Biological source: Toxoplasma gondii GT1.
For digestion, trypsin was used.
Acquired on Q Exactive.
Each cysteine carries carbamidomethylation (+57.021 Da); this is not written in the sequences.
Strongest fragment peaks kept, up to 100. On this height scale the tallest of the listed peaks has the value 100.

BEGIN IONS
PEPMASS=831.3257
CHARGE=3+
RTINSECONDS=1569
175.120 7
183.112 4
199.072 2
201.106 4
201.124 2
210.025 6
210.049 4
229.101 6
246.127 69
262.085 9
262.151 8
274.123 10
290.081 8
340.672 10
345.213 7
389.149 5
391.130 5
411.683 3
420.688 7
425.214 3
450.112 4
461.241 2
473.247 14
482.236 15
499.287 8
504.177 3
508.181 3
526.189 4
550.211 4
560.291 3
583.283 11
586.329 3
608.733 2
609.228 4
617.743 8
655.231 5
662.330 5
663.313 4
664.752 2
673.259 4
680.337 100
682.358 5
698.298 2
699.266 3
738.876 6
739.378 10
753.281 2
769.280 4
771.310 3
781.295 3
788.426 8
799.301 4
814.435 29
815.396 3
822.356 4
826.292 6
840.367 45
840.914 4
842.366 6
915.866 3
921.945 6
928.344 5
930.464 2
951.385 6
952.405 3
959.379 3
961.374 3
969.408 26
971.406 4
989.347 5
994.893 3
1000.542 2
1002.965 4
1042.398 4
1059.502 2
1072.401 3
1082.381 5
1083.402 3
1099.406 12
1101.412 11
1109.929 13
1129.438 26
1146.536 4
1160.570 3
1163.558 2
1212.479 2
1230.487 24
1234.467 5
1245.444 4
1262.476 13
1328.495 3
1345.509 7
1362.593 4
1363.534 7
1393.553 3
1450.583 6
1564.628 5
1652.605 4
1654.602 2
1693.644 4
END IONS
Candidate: CIDDASHENGYTCECPTGYSR
Posterior probability: 99%
Mods: only the fixed ones | Formula: C99H146N30O40S3 | Theoretical neutral mass: 2490.9475 Da | Mass error: +3.1 ppm | Matched intensity: 69% | Observed mass: 2490.955 Da
Explained peaks: y1 (175.120); a2 (246.127); internal-TC (262.085); y2 (262.151); b2 (274.123); internal-CE (290.081); y6^2+ (340.672); b3 (389.149); internal-TCE (391.130); y7-H2O^2+ (411.683); y7^2+ (420.688); y3 (425.214); internal-CEC (450.112); y4 (482.236); b4 (504.177); b10^2+ (550.211); y5 (583.283); y6-H2O (662.330); y6-NH3 (663.313); b12-H2O^2+ (673.259); y6 (680.337); b13-H2O^2+ (753.281); a7 (771.310); b7-H2O (781.295); b7 (799.301); y7-H2O (822.356); y7 (840.367); y15^2+ (915.866); b8 (928.344); y16^2+ (959.379); y8 (969.408); y17^2+ (994.893); b9 (1042.398); b10-NH3 (1082.381); b10 (1099.406); y19-NH3^2+ (1101.412); y19^2+ (1109.929); y9 (1129.438); y10-H2O (1212.479); y10 (1230.487); b11-NH3 (1245.444); b11 (1262.476); b12-H2O (1345.509); b12 (1363.534); y11 (1393.553); y12 (1450.583); y13 (1564.628); b14 (1652.605); y14 (1693.644)
Likely interfering peptide: VTVSESETQDIPNSR/2 at m/z 831.40, with b2 (201.124); y4 (473.247); y5 (586.329); y8 (930.464); y9 (1059.502); y10 (1146.536)